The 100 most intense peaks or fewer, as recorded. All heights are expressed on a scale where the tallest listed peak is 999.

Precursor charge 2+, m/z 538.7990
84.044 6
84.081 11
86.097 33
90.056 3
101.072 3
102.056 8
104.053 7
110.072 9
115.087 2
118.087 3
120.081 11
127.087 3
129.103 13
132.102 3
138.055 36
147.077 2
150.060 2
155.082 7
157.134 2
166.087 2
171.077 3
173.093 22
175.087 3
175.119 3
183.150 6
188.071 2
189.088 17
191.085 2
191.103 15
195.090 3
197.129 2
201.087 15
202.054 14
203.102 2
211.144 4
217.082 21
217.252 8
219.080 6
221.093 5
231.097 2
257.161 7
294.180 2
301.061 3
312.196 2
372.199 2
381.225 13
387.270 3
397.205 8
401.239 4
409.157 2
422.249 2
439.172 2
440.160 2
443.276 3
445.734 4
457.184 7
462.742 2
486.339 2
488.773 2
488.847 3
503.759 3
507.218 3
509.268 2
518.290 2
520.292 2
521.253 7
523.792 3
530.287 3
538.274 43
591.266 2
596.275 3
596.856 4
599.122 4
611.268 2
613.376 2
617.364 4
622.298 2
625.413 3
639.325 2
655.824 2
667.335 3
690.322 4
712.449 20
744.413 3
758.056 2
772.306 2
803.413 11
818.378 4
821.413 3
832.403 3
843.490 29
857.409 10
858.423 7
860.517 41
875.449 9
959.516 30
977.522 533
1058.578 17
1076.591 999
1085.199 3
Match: SEMSRVIRV
Chance of being right: 90%
Alternatives: -
PTMs: none; Mass error: +2.4 ppm; Explained intensity: 56%; From protein: Kinesin-like protein KIF20B (KIF20B, Q96Q89); Precursor neutral mass: 1075.583 Da
Peak labels:
84.044  Imm-E-H2O
86.097  Imm-L/I
102.056  Imm-E
104.053  Imm-M
118.087  y1
189.088  a2
217.082  b2
257.161  y2-NH3
387.270  y3
422.249  y7-NH3^2
486.339  y4
530.287  precursor-NH3^2
591.266  b5
625.413  y5-NH3
690.322  b6
712.449  y6-NH3
803.413  b7
843.490  y7-NH3
860.517  y7
959.516  b8
1076.591  precursor

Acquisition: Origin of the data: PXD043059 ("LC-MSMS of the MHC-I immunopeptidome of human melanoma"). The sample was obtained from Homo sapiens. Enzyme: none (no digestion step). Spectrometer: orbitrap.